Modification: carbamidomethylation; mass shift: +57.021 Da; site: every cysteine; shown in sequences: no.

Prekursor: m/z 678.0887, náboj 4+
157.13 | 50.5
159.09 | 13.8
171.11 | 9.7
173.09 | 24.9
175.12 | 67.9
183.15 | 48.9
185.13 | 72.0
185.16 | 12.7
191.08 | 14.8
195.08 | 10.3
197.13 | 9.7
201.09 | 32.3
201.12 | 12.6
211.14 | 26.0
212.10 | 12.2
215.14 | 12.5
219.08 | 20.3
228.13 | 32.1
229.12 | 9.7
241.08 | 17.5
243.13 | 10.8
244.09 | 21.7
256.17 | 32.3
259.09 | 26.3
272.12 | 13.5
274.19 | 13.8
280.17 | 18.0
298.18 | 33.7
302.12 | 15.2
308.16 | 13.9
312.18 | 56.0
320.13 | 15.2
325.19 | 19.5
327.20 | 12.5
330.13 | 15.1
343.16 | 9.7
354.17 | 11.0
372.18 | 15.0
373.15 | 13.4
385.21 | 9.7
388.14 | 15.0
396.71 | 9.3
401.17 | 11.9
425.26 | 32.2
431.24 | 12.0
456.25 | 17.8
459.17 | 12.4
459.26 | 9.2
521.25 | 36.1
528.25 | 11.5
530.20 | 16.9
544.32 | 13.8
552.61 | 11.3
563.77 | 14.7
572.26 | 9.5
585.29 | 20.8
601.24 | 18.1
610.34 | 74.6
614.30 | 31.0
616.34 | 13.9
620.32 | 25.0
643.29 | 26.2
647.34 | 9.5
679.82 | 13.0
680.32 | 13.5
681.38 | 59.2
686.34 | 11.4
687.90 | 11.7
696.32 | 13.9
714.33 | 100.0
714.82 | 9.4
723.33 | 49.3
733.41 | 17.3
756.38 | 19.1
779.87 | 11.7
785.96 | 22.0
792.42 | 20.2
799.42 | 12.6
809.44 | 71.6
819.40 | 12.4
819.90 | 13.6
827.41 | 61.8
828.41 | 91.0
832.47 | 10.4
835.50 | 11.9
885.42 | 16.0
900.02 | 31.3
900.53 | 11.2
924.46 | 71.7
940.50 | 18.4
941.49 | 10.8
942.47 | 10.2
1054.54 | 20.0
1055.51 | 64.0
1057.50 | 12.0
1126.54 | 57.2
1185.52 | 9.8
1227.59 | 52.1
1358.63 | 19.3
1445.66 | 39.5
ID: LAAAEEEIINPLSMTAMDQAGQIHR - 99%
Mods: none | Theoretical neutral mass: 2708.3262 Da | Protein match: NAD kinase (nadK, Q5LPA9) | Residues: 84-108
Peak annotations:
ion	m/z
a2	157.13
internal-TA	173.09
y1	175.12
internal-PL-CO	183.15
b2	185.13
internal-SM-CO	191.08
internal-AE	201.09
internal-LS	201.12
internal-PL	211.14
internal-NP	212.10
internal-EI-CO	215.14
internal-SM	219.08
internal-IN	228.13
internal-EE-H2O	241.08
internal-EI	243.13
internal-DQ	244.09
b3	256.17
internal-EE	259.09
internal-AAE	272.12
internal-PLS-H2O	280.17
internal-PLS	298.18
internal-SMT-H2O	302.12
y2	312.18
internal-SMT	320.13
internal-INP	325.19
b4	327.20
internal-AEE	330.13
internal-AAAE	343.16
internal-EEI-H2O	354.17
internal-EEI	372.18
internal-EEE	388.14
y7-NH3^2	396.71
internal-AAEE	401.17
y3	425.26
b5	456.25
internal-AEEE	459.17
y9^2	528.25
y15^3	552.61
y10^2	563.77
b6	585.29
y5	610.34
y11^2	614.30
y12^2	679.82
y12^2+i	680.32
y6	681.38
a7	686.34
b7-H2O	696.32
b7	714.33
y13-NH3^2	714.82
y13^2	723.33
y14^2	779.87
y7-NH3	792.42
a8	799.42
y7	809.44
y15-H2O^2	819.40
y15-H2O^2+i	819.90
b8	827.41
y15^2	828.41
y16^2	885.42
y8	924.46
b9	940.50
b10	1054.54
y9	1055.51
y10	1126.54
y11	1227.59
y12	1358.63
y13	1445.66

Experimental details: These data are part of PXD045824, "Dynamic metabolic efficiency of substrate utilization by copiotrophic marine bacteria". Organisms in this study: Alteromonas macleodii and Ruegeria pomeroyi DSS-3. The sample: strain: DSS-3; material: cells; medium: glucose + acetate. Protease: trypsin. The peptides were measured on Orbitrap Fusion.